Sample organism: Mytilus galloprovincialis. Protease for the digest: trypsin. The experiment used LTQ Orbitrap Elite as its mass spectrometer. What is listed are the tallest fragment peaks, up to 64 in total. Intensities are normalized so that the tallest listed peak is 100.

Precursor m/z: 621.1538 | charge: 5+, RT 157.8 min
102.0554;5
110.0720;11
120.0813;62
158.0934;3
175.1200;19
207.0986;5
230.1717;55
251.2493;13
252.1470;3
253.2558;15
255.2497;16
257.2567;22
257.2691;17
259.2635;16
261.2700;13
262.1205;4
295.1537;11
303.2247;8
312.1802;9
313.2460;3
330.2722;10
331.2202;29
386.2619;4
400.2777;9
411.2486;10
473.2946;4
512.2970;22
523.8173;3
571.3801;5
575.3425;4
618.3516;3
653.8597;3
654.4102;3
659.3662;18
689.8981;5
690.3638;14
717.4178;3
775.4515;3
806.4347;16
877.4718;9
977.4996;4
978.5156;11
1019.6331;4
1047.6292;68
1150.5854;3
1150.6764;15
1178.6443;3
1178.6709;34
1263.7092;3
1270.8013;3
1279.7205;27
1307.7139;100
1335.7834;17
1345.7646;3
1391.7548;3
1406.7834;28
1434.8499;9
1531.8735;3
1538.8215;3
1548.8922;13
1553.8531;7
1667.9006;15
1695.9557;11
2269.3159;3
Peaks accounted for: y1 = 175.12 | y2 = 312.18 | y3 = 411.25 | y4 = 512.30 | y5 = 659.37 | y6 = 806.43 | y7 = 877.47 | y8 = 978.52 | y9 = 1335.78 | y10 = 1434.85 | y11 = 1548.89 | y12 = 1695.96 | b1 = 331.22 | b3 = 575.34 | b4 = 690.36 | b5 = 1047.63 | b6 = 1178.67 | b7 = 1307.71 | b8 = 1406.78 | b9 = 1553.85 | b10 = 1667.90 | y1-NH3 = 158.09 | y2-NH3 = 295.15 | y11-NH3 = 1531.87 | a1 = 303.22 | a2 = 400.28 | a5 = 1019.63 | a6 = 1150.68 | a7 = 1279.72 | internal-FN = 262.12 | internal-DK[TMT6plex] = 473.29 | internal-NVK[TMT6plex] = 571.38 | internal-K[TMT6plex]ME = 618.35 | internal-PFDK[TMT6plex] = 717.42 | internal-PFDK[TMT6plex]ME = 977.50 | Imm-E = 102.06 | Imm-H = 110.07 | Imm-F = 120.08 | intact tag = 230.17
Candidates:
1. [TMT6plex]-TPFDK[TMT6plex]MEVFNVK[TMT6plex]TAFFTVHR: 0.99
Formula: C137[13C]12H228N31[15N]3O35S
Matched intensity: 80%
Backbone bonds with an ion: 18 of 19
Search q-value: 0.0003
Organism: Mytilus galloprovincialis
Stretches of unproven order: P2-F3